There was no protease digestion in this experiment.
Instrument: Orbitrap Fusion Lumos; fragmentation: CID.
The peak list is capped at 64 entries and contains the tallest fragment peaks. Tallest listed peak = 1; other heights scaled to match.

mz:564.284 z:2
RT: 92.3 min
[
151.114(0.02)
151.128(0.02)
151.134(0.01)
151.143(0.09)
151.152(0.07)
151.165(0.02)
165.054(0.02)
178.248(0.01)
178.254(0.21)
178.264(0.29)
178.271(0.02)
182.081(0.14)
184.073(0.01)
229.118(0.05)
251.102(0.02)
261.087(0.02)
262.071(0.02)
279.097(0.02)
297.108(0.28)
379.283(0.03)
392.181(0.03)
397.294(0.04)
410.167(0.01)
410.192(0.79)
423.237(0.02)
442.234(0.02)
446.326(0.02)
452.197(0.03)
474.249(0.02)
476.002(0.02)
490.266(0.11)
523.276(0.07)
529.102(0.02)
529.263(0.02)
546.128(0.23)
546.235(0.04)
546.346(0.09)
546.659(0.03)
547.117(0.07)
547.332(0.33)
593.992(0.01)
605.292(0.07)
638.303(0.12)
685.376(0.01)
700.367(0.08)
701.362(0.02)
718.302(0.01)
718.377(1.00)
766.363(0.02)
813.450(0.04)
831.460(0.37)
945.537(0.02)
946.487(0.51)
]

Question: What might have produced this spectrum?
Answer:
- FTIQDILDY, 99%

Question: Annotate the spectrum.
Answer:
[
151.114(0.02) [unknown]
151.128(0.02) [unknown]
151.134(0.01) [unknown]
151.143(0.09) [unknown]
151.152(0.07) [unknown]
151.165(0.02) [unknown]
165.054(0.02) [unknown]
178.248(0.01) [unknown]
178.254(0.21) [unknown]
178.264(0.29) [unknown]
178.271(0.02) [unknown]
182.081(0.14) [y1]
184.073(0.01) [unknown]
229.118(0.05) [internal DI]
251.102(0.02) [unknown]
261.087(0.02) [unknown]
262.071(0.02) [unknown]
279.097(0.02) [y2-H2O]
297.108(0.28) [y2]
379.283(0.03) [unknown]
392.181(0.03) [y3-H2O]
397.294(0.04) [unknown]
410.167(0.01) [unknown]
410.192(0.79) [y3]
423.237(0.02) [unknown]
442.234(0.02) [unknown]
446.326(0.02) [unknown]
452.197(0.03) [unknown]
474.249(0.02) [unknown]
476.002(0.02) [unknown]
490.266(0.11) [b4]
523.276(0.07) [y4]
529.102(0.02) [unknown]
529.263(0.02) [unknown]
546.128(0.23) [unknown]
546.235(0.04) [unknown]
546.346(0.09) [unknown]
546.659(0.03) [unknown]
547.117(0.07) [unknown]
547.332(0.33) [unknown]
593.992(0.01) [unknown]
605.292(0.07) [b5]
638.303(0.12) [y5]
685.376(0.01) [unknown]
700.367(0.08) [b6-H2O]
701.362(0.02) [unknown]
718.302(0.01) [unknown]
718.377(1.00) [b6]
766.363(0.02) [y6]
813.450(0.04) [b7-H2O]
831.460(0.37) [b7]
945.537(0.02) [unknown]
946.487(0.51) [b8]
]